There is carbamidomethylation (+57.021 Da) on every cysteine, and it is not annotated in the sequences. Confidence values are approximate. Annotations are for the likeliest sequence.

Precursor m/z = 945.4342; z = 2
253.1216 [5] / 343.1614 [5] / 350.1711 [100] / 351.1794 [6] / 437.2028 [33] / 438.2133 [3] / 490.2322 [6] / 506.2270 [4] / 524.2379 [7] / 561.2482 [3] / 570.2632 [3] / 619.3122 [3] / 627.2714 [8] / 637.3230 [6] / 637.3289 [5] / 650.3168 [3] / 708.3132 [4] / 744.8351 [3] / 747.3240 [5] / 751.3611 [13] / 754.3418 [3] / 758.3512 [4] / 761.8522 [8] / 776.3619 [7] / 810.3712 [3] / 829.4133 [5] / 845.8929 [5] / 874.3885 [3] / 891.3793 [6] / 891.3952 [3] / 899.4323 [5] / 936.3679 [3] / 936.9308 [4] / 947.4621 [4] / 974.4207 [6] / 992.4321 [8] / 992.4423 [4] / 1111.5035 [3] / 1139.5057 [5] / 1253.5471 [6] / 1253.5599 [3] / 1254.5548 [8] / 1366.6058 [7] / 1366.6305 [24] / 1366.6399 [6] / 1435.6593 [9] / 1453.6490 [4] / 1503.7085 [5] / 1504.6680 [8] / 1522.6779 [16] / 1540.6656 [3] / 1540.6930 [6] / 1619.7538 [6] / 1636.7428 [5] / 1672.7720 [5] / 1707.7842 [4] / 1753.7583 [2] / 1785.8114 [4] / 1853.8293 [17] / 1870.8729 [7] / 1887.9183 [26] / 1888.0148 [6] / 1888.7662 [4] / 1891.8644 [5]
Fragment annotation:
mz,ion
253.1216,y2
343.1614,int. AVGD
350.1711,y3
437.2028,y4
490.2322,b5
506.2270,y5-H2O
524.2379,y5
619.3122,y6-H2O
637.3230,y6
751.3611,y7
758.3512,b8-H2O
776.3619,b8
891.3793,b9
936.9308,precursor-NH3 2+
974.4207,b10-H2O
992.4321,b10
1111.5035,a11
1139.5057,b11
1253.5471,b12
1254.5548,b12 isotope
1366.6305,b13
1435.6593,b14-H2O
1453.6490,b14
1522.6779,b15-H2O
1540.6930,b15
1619.7538,b16-H2O
Leading candidate: FAVGDGTQDTFNLSSPAY
Confidence: confident
Formula: C84H120N20O30 | Precursor error: +3.1 ppm | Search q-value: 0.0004 | Source protein: Baseplate J family protein (A0AB39AI81) | Protein positions: 437-454 | Measured neutral mass: 1888.854 Da | Specificity: one end was not made by the enzyme | Order taken from the database: F1-D5, G6-Q8, A17-Y18

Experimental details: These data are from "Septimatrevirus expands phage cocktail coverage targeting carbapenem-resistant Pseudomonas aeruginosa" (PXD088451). The proteins underwent trypsin digestion. What were the spectra measured on? timsTOF HT.